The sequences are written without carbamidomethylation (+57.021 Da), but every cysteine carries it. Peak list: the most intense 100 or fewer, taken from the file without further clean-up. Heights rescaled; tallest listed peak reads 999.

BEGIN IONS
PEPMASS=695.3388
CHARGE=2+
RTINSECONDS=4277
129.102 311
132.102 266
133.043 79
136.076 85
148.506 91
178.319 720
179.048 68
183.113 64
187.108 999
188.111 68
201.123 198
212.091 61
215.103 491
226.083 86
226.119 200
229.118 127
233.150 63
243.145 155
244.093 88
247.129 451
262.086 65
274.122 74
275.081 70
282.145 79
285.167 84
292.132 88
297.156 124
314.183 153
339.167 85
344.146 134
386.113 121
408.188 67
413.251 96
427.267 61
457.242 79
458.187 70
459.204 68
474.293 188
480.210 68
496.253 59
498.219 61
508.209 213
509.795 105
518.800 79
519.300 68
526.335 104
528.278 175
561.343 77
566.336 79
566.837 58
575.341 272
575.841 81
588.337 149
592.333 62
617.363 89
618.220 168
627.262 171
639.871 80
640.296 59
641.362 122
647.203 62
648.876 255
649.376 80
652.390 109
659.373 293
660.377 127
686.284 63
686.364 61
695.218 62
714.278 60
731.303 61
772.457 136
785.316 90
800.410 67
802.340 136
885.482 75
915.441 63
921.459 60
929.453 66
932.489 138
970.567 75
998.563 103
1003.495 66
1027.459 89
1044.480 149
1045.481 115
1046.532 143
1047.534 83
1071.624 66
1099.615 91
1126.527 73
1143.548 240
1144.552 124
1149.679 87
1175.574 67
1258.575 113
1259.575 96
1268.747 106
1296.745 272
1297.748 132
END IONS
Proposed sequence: DVENCLANKVDL, 99%
Calculated monoisotopic mass: 1388.6606 Da; Precursor error: +1.8 ppm; Protein match: Alpha-2-macroglobulin (A2M, P01023); Precursor neutral mass: 1388.663 Da
Ion assignments: 132.102 y1; 247.129 y2; 474.293 y4; 588.337 y5; 659.373 y6; 772.457 y7; 932.489 y8; 1046.532 y9; 1175.574 y10; 215.103 b2; 344.146 b3; 458.187 b4; 618.220 b5; 731.303 b6; 802.340 b7; 1044.480 b9; 1143.548 b10; 1258.575 b11; 229.118 y2-H2O; 641.362 y6-H2O; 714.278 b6-NH3; 785.316 b7-NH3; 1027.459 b9-NH3; 1126.527 b10-NH3; 187.108 a2; 314.183 internal-ANK; 413.251 internal-ANKV; 427.267 internal-LANK; 457.242 internal-NKVD; 459.204 internal-NCLA; 133.043 imm. C(cam); 188.111 a2+i; 660.377 y6+i; 1045.481 b9+i; 1047.534 y9+i; 1144.552 b10+i; 1259.575 b11+i

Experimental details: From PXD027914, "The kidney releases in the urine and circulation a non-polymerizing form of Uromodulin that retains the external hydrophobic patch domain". The origin of the sample is Homo sapiens. The sample: method: Orbitrap Fusion Lumos, chymotrypsin digest, EThcD. The proteins underwent chymotrypsin digestion. The fragments were produced by HCD.